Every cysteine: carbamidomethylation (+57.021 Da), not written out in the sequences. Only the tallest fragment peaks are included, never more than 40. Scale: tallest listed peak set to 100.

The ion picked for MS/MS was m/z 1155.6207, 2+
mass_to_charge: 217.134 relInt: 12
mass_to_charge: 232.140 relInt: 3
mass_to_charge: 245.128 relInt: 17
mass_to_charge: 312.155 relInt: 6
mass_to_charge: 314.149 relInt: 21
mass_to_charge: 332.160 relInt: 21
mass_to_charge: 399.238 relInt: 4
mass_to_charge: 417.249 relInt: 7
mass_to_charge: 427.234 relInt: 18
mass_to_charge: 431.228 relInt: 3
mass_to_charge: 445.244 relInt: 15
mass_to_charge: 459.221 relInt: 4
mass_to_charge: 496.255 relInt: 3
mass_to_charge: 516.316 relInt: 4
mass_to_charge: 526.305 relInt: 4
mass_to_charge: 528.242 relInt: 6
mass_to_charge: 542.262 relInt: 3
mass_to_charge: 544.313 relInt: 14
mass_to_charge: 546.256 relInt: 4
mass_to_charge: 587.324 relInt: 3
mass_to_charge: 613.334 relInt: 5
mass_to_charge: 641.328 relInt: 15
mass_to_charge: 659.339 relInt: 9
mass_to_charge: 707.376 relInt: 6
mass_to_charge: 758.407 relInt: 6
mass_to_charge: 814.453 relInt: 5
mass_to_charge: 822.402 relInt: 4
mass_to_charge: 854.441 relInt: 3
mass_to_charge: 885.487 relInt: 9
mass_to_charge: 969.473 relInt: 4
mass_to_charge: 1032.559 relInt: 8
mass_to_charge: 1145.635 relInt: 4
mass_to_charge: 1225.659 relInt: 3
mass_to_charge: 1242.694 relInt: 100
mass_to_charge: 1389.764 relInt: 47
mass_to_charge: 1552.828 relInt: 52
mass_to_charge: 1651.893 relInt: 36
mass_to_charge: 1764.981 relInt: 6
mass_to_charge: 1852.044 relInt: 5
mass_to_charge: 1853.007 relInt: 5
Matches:
1. DVPFSIVYFPLFANLNQLGR	0.99
Mods: none
Theoretical neutral mass: 2309.2208 Da
Precursor mass error: +2.6 ppm
Share of listed intensity explained: 87%
Cleavages seen: 13 of 19
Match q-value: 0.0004
Taxon: Rattus norvegicus
Annotation: y_2 = 232.140 | y_5 = 587.324 | y_7 = 814.453 | y_8 = 885.487 | y_9 = 1032.559 | y_10 = 1145.635 | y_11 = 1242.694 | y_12 = 1389.764 | y_13 = 1552.828 | y_14 = 1651.893 | y_15 = 1764.981 | b_3 = 312.155 | b_4 = 459.221 | b_5 = 546.256 | b_6 = 659.339 | b_7 = 758.407 | y_11-NH3 = 1225.659 | y_11-NH3^2 = 613.334 | b_5-H2O = 528.242 | b_6-H2O = 641.328 | a_4 = 431.228 | int PF-CO = 217.134 | int PF = 245.128 | int PFS-H2O = 314.149 | int PFS = 332.160 | int PFSI = 445.244 | int PFSIV = 544.313 | int PFSIVY = 707.376

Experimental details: Sample source (organism): Rattus norvegicus. Sample details: strain: Sprague-Dawley; material: liver; treatment: none (standard diet alone); dose: 0 mg/kg body weight; medium: standard diet; time: 12 weeks. The protein sample was treated with trypsin for digestion. Fragment spectra were generated by HCD and measured on Q Exactive.